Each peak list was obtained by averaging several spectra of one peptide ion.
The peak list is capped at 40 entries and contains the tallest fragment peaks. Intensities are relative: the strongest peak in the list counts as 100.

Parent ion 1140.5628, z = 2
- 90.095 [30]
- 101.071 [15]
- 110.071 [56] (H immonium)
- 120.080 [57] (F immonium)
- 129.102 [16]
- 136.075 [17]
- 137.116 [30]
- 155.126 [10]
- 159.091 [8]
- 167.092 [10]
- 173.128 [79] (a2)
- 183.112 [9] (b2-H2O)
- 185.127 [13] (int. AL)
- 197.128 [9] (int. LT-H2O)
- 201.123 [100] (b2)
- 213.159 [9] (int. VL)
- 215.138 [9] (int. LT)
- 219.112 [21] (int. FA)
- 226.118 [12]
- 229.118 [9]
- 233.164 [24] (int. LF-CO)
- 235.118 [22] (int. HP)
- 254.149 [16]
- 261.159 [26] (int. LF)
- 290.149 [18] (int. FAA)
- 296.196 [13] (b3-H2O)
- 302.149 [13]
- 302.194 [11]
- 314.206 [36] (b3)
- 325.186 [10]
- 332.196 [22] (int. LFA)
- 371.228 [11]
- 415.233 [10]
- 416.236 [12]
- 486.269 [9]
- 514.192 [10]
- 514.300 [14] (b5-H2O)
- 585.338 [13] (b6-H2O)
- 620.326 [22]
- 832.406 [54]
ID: TVLFAALTGSLEN(deam)HPDGFNFK(deam)
Est. probability: 35%
Other possibilities: TVLFAALTGSLENHPDGFN(deam)FK(deam) - 25%

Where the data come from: Sample organism: Escherichia coli. Acquired with HCD fragmentation.